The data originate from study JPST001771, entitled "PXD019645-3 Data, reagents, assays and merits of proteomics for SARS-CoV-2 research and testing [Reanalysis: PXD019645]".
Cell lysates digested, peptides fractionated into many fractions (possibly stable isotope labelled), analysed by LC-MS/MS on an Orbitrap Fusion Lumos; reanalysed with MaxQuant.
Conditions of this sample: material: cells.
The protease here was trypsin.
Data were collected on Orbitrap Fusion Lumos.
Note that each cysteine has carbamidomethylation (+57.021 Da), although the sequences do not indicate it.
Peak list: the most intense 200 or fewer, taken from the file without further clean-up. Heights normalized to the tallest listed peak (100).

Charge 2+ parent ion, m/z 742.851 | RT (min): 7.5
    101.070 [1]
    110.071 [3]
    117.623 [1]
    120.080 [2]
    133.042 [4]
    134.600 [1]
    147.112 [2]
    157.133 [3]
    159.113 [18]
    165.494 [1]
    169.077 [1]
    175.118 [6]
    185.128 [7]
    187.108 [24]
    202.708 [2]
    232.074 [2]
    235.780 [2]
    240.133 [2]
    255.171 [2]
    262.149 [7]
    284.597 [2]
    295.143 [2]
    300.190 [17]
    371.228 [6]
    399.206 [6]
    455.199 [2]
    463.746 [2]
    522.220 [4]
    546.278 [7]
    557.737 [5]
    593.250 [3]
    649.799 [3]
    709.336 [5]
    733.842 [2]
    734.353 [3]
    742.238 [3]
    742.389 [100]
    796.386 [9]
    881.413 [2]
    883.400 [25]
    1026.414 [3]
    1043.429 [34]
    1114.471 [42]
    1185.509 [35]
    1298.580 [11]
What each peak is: 175.118: y1 +R | 262.149: y2 +S | 399.206: y3 +H | 546.278: y4 +F | 709.336: y5 +Y | 883.400: y7 +SS | 1043.429: y8 +C | 522.220: y8 2+ | 1114.471: y9 +A | 557.737: y9 2+ | 1185.509: y10 +A | 593.250: y10 2+ | 1298.580: y11 +L | 649.799: y11 2+ | 187.108: b2 +SV | 300.190: b3 +L | 371.228: b4 +A | 1026.414: y8-NH3 | 159.113: a2 | 733.842: precursor-H2O 2+ | 157.133: int(LA-CO) | 185.128: int(LA) | 232.074: int(AC) | 110.071: imm(H) | 120.080: imm(F) | 133.042: imm(C(cam))
Candidate: SVLAACSSYFHSR
How sure: very strong, 99%
PTMs: only the fixed ones
Theoretical neutral mass: 1483.6878 Da
Bond coverage: 10 of 12
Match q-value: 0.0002
Observed mass: 1483.687 Da
Order not shown by the fragments: S1-V2